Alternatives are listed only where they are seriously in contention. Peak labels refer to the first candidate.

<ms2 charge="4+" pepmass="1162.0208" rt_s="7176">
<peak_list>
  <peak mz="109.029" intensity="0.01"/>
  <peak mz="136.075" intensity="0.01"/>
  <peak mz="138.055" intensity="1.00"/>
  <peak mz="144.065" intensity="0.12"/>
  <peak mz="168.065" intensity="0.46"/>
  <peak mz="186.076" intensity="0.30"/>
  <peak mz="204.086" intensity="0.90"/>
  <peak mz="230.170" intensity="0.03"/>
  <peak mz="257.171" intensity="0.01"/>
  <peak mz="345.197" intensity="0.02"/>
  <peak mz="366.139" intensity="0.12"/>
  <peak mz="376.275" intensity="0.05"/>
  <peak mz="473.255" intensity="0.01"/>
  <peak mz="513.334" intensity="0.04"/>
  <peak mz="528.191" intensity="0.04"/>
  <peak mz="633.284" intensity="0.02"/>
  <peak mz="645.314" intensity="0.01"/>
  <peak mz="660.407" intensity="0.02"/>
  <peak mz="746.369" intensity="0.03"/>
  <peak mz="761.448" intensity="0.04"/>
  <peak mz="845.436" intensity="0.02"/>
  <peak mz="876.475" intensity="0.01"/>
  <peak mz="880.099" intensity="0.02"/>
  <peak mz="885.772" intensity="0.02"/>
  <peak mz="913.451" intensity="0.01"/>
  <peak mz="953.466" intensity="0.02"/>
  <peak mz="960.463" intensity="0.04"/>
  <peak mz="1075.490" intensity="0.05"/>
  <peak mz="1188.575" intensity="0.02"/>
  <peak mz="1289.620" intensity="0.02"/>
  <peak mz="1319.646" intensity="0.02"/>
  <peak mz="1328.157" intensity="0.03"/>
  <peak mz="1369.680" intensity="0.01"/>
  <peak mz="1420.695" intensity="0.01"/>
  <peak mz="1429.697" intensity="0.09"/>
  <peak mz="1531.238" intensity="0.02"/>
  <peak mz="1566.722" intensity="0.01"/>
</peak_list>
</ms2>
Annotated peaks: 376.275 = y1 +K[TMT6plex]; 513.334 = y2 +H; 257.171 = y2^2; 660.407 = y3 +F; 761.448 = y4 +T; 876.475 = y5 +D; 345.197 = b1 +[TMT6plex]-D; 473.255 = b2 +Q; 633.284 = b3 +C[Carbamidomethyl]; 746.369 = b4 +I; 845.436 = b5 +V; 960.463 = b6 +D; 1075.490 = b7 +D; 1188.575 = b8 +I; 1289.620 = b9 +T; 1566.722 = b11 +YN; 138.055 = ox HexNAc fragment; 144.065 = ox HexNAc fragment; 168.065 = ox HexNAc-2H2O; 186.076 = ox HexNAc-H2O; 204.086 = ox HexNAc; 366.139 = ox HexHexNAc; 528.191 = ox Hex2HexNAc; 885.772 = Y0^3; 953.466 = Y1^3; 1328.157 = Y0^2; 1429.697 = Y1^2; 1531.238 = Y2^2; 136.075 = Y immonium; 230.170 = tag ion
First choice: [TMT6plex]-DQC[Carbamidomethyl]IVDDITYNVN[Glycan:HexNAc5Hex6]DTFHK[TMT6plex] via the M+2 peak
Match probability: 0.90
Mods: a TMT 6/10/11-plex tag on the N-terminus, carbamidomethylation on C3, an N-glycan of composition HexNAc5Hex6 on N13 and a TMT 6/10/11-plex tag on K18
Formula: C186[13C]8H306N32[15N]2O93S
Bond coverage: 15 of 17
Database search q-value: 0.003
From protein: Fibronectin (Fn1, P11276)
Species: Mus musculus
Observed mass: 4644.054 Da (M+2 peak)

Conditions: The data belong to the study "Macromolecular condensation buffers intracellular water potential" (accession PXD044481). Source species: Mus musculus. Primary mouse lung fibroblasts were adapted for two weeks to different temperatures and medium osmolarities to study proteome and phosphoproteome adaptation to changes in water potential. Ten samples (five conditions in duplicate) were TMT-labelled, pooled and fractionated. Sample details: material: primary lung fibroblasts; tmt channels: control, hypoosmotic, hyperosmotic, low temperature, high temperature (duplicates) mixed in one run. Peptides were generated by digestion with trypsin. Instrument = Q Exactive; fragmentation = HCD.